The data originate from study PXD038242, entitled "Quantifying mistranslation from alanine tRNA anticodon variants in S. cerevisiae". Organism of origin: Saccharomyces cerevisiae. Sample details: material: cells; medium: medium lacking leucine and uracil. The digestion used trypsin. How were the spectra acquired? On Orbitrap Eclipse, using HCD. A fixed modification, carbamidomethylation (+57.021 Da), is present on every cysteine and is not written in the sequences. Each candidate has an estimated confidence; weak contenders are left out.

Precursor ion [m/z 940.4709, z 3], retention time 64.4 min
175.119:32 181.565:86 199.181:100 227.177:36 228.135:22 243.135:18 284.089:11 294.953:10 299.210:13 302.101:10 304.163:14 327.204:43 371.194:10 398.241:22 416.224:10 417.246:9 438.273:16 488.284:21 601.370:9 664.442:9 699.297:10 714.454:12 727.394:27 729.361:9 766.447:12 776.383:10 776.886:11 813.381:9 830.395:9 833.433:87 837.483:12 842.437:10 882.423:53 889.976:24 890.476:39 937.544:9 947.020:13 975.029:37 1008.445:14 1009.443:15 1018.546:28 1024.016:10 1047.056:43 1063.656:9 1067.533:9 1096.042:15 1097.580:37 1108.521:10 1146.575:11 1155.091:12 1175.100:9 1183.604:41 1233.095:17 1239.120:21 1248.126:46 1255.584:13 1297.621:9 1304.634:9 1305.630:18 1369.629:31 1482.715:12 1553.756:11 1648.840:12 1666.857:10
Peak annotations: 175.119 is y1 +R; 304.163 is y2 +E; 417.246 is y3 +I; 488.284 is y4 +A; 601.370 is y5 +I; 714.454 is y6 +L; 776.383 is y12(2+); 882.423 is y14(2+) +PD; 1024.016 is y17(2+) +GII; 1067.533 is y18(2+) +S; 1096.042 is y19(2+) +G; 1146.575 is y20(2+) +T; 227.177 is b2 +LI; 830.395 is b9; 727.394 is y12-H3PO4(2+); 833.433 is y14-H3PO4(2+); 889.976 is y15-H3PO4(2+); 975.029 is y17-H3PO4(2+); 1018.546 is y18-H3PO4(2+); 1047.056 is y19-H3PO4(2+); 1097.580 is y20-H3PO4(2+); 1155.091 is y21-H3PO4(2+); 1183.604 is y22-H3PO4(2+); 1248.126 is y23-H3PO4(2+); 199.181 is a2; 243.135 is internal IE; 284.089 is internal EGD-H2O; 302.101 is internal EGD; 776.886 is y12(2+) iso1; 890.476 is y15-H3PO4(2+) iso1
Proposed peptides:
  LIEGDTGSGIIPDEQERQS[Phospho]LIAIER [0.95]
Modifications: phosphorylation on S19 | Precursor error: +5.6 ppm | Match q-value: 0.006 | Taxon: Saccharomyces cerevisiae | Order not shown by the fragments: E3-D5, P12-D13, E14-S19